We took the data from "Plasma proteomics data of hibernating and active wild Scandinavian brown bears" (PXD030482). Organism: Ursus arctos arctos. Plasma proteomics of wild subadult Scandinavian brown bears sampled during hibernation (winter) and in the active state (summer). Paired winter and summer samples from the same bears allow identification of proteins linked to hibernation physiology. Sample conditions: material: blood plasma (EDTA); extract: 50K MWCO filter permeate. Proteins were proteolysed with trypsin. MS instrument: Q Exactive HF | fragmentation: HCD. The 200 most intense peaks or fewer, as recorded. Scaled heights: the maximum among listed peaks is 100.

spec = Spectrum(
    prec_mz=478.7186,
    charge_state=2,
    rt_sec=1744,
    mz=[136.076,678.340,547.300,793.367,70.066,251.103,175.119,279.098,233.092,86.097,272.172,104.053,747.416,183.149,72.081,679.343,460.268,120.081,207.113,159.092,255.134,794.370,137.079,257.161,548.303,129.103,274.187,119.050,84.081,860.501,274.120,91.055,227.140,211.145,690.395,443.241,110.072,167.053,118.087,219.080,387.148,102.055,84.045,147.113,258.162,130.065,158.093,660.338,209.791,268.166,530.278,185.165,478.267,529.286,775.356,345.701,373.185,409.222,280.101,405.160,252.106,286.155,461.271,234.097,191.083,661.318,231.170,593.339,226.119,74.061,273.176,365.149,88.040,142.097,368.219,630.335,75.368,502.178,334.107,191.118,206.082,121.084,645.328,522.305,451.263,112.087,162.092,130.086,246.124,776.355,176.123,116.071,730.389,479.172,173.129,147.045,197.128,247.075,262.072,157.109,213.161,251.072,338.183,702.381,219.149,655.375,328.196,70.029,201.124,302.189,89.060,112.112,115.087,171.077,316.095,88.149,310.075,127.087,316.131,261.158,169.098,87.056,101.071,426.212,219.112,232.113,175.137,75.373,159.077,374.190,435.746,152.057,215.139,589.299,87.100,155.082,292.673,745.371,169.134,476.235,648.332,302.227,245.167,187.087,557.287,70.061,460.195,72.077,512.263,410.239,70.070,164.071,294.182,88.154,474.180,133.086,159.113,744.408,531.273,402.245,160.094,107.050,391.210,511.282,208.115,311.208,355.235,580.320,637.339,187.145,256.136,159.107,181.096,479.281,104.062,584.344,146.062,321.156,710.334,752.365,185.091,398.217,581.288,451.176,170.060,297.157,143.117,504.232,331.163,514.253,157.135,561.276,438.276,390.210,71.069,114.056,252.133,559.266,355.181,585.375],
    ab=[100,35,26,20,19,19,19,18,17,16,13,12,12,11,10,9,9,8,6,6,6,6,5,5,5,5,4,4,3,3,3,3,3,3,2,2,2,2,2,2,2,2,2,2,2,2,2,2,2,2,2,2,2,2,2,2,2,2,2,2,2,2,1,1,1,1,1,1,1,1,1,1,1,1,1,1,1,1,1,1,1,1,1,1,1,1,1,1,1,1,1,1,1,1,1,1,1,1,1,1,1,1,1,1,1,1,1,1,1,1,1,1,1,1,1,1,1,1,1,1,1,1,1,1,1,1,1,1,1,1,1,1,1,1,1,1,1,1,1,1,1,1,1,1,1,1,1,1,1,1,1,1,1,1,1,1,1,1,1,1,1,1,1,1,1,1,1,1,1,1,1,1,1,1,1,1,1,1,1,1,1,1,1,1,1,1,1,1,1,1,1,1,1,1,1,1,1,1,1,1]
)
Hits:
  YDMSWVR	very strong, 99%
Molecular formula: C43H61N11O12S; Calculated monoisotopic mass: 955.4222 Da; Precursor error: +0.5 ppm; Intensity explained: 60%; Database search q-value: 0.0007; Specificity: one end was not made by the enzyme; Residues whose order the peaks leave open: none
Assigned peaks:
136.08 → imm(Y)
678.34 → y5
547.30 → y4
793.37 → y6
251.10 → a2
175.12 → y1
279.10 → b2
104.05 → imm(M)
72.08 → imm(V)
679.34 → y5 isotope
460.27 → y3
159.09 → imm(W)
794.37 → y6 isotope
137.08 → imm(Y) isotope
257.16 → y2-NH3
548.30 → y4 isotope
274.19 → y2
274.12 → int(SW)
443.24 → y3-NH3
219.08 → int(MS)
387.15 → int(MSW-H2O)
258.16 → int(WV-CO)
158.09 → y1-NH3
530.28 → y4-NH3
529.29 → y4-H2O
775.36 → y6-H2O
373.19 → int(SWV)
280.10 → b2 isotope
405.16 → int(MSW)
252.11 → a2 isotope
286.16 → int(WV)
461.27 → y3 isotope
191.08 → int(MS-CO)
661.32 → y5-NH3
88.04 → imm(D)
334.11 → int(DMS)
112.09 → imm(R-NH3)
246.12 → int(SW-CO)
776.36 → y6-H2O isotope
176.12 → y1 isotope
247.08 → int(DM)
157.11 → y1-H2O
316.10 → int(DMS-H2O)
374.19 → int(SWV) isotope
160.09 → imm(W) isotope
504.23 → int(MSWV)
331.16 → y5-NH3++